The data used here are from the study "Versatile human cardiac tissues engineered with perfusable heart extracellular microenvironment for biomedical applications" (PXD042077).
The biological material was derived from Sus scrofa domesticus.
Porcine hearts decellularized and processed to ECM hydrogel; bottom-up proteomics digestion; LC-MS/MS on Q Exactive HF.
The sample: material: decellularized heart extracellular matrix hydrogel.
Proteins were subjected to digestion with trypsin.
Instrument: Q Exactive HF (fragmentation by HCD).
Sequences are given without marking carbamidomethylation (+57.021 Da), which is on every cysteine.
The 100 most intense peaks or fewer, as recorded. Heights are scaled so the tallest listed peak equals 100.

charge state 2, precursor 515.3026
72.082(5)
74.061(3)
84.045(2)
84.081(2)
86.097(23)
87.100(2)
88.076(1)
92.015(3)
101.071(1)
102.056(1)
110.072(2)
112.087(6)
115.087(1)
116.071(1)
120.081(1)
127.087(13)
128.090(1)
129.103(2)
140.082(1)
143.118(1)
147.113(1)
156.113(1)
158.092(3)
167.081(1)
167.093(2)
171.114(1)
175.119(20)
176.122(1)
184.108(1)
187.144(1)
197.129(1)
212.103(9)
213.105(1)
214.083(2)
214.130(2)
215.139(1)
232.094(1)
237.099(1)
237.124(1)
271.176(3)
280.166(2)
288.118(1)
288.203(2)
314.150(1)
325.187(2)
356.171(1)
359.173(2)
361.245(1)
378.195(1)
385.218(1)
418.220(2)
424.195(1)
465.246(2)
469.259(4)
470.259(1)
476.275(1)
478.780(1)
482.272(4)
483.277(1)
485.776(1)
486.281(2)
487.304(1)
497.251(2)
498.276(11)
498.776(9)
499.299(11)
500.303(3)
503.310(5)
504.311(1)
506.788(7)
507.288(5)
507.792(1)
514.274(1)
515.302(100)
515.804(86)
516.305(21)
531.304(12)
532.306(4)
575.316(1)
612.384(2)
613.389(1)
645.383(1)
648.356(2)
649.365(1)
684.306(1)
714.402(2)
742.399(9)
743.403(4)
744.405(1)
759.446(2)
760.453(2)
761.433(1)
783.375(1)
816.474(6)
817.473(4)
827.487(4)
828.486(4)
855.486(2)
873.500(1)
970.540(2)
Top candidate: FNRIPNIR
Probability correct: 0.60
Alternatives: FNRINPIR (confidence 0.15)
These differ by one swap of neighbours.
Neutral mass: 1028.591 Da
Peaks accounted for (first sequence):
Imm-L/I	86.097
Imm-L/I iso1	87.100
Imm-R-NH3	112.087
Imm-F	120.081
y1-NH3	158.092
y1	175.119
y1 iso1	176.122
internal PN-CO	184.108
internal PN	212.103
internal PN iso1	213.105
y2-NH3	271.176
y2	288.203
internal IPN	325.187
y3-NH3	385.218
b3	418.220
y4-NH3	482.272
y4-NH3 iso1	483.277
y4	499.299
y4 iso1	500.303
a4	503.310
a4 iso1	504.311
parent-NH3(2+)	506.788
parent-NH3(2+) iso1	507.288
parent-NH3(2+) iso2	507.792
parent(2+)	515.302
parent(2+) iso1	515.804
parent(2+) iso2	516.305
b4	531.304
b4 iso1	532.306
y5	612.384
y5 iso1	613.389
a6	714.402
b6	742.399
b6 iso1	743.403
b6 iso2	744.405
a7	827.487
a7 iso1	828.486
b7	855.486